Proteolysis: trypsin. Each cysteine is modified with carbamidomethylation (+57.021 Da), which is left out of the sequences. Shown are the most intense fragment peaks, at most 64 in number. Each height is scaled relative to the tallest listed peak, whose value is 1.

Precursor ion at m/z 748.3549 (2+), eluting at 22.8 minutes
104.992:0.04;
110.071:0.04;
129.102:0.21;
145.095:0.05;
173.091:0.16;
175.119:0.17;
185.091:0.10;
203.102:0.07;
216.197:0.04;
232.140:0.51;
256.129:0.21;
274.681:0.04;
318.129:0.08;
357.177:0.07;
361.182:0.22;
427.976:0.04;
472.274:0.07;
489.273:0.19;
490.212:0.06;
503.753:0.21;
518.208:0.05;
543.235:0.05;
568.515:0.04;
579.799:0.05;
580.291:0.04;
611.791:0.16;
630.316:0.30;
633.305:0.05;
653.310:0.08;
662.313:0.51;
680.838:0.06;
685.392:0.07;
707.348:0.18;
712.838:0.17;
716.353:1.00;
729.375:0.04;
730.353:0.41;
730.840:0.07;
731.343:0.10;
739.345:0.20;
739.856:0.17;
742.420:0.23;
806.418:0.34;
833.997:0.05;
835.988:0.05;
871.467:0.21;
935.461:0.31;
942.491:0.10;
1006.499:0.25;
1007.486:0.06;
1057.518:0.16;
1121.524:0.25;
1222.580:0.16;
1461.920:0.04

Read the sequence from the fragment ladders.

Precursor at m/z 748.3549 and 2+, hence neutral mass 1494.695 Da.

Starting from water plus a proton (19.018), the y series reads from the C-terminus:
y1 175.119: +156.101 = R
y2 232.140: +57.021 = G
y3 361.182: +129.042 = E
y4 489.273: +128.091 = K
y? 806.418: +317.145 = an unread stretch
y? 935.461: +129.043 = E
y? 1006.499: +71.038 = A
y? 1121.524: +115.025 = D
y? 1222.580: +101.056 = T
Subtracting the last y ion from MH+: 273.12 = maybe C(+57.02) + L/I, or S + W; order not shown

b series | from N-terminus | start H+ (1.007):
b2 173.091: +172.084 = maybe A + T; order not shown
b? 490.212: +317.121 = maybe M + W; order not shown

Across the two ladders, b 173.091 to the complement of y 1222.580: 101.04 = T

That gives {172.084}TTDAE{317.145}KEGR; these steps do not settle the rest.

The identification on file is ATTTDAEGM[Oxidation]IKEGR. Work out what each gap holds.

Gap 172.084 -> AT (172.085)
Gap 317.145 -> GM[Oxidation]I (317.141)
Peptide mass: 1494.698 Da (calculated).

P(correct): 0.99
Peak labels: parent-CH4SO++ = 716.353, y2 = 232.140, y12++ = 662.313, y7 = 806.418, y8 = 935.461, y12-CH4SO++ = 630.316, y9 = 1006.499, y10 = 1121.524, y7-CH4SO = 742.420, y3 = 361.182, y8-CH4SO = 871.467, y9++ = 503.753, b3-H2O = 256.129, parent-H2O++ = 739.345, y4 = 489.273, y1 = 175.119, y13++ = 712.838, b2 = 173.091, y11 = 1222.580, y11++ = 611.791, int TT-H2O = 185.091, int TTD = 318.129, y12-H2O++ = 653.310, b4-H2O = 357.177, int TT = 203.102, b5 = 490.212, y13-CH4SO++ = 680.838, b6-H2O = 543.235, a2 = 145.095